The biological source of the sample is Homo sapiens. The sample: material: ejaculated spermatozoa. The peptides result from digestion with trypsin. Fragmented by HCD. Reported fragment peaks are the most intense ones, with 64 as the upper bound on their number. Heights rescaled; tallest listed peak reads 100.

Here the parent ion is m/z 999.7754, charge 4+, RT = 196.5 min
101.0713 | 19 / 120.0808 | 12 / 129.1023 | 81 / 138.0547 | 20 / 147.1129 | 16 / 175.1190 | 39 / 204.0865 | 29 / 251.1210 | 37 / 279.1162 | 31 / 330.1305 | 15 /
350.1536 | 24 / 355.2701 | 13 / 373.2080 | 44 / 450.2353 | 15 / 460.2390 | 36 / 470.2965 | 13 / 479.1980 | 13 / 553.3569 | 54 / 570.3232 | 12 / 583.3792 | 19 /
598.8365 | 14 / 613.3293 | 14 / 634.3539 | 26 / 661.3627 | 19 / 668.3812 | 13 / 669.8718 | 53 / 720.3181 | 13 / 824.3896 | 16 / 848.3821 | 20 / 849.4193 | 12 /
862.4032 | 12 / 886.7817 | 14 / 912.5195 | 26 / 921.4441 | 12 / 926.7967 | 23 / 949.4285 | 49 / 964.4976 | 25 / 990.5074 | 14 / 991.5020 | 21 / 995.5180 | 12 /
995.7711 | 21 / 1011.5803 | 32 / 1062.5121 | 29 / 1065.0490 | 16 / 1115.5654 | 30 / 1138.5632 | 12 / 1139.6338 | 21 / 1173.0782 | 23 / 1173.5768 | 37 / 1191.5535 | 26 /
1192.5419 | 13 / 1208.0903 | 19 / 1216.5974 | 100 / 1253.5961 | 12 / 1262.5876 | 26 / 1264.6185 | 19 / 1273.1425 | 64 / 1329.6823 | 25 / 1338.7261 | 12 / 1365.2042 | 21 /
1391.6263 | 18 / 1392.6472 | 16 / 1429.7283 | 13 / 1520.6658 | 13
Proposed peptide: KILDINSQVQQALLSDTSNPAYREDIEASKDHLKR (99%)
Mods: none; Formula: C171H283N51O59; Backbone bonds with an ion: 18 of 34; Protein: Sperm equatorial segment protein 1 (SPESP1, Q6UW49)
Peak annotations:
175.1190: y1 +R
553.3569: y4 +HLK
668.3812: y5 +D
598.8365: y10(2+)
964.4976: y16(2+)
1065.0490: y18(2+) +SN
1115.5654: y19(2+) +T
1173.0782: y20(2+) +D
1216.5974: y21(2+) +S
1273.1425: y22(2+) +L
1329.6823: y23(2+) +L
886.7817: y23(3+)
1365.2042: y24(2+) +A
1138.5632: y30(3+)
355.2701: b3 +KIL
470.2965: b4 +D
583.3792: b5 +I
912.5195: b8 +NSQ
1011.5803: b9 +V
1139.6338: b10 +Q
570.3232: b10(2+)
634.3539: b11(2+) +Q
1338.7261: b12 +A
669.8718: b12(2+)
1208.0903: y21-NH3(2+)
1264.6185: y22-NH3(2+)
661.3627: b12-NH3(2+)
995.5180: prec-NH3(4+)
101.0713: immonium Q
995.7711: prec-NH3(4+) M+1
1173.5768: y20(2+) M+1
Further peaks fit a co-eluting peptide: MFAEEEAELTQEMSPEK (2+), giving y1 147.1129, b2 279.1162, b3 350.1536, y3 373.2080, y4 460.2390, b4 479.1980, y6 720.3181, y7 848.3821, y8 949.4285, y9 1062.5121, y10 1191.5535, y11 1262.5876, y12 1391.6263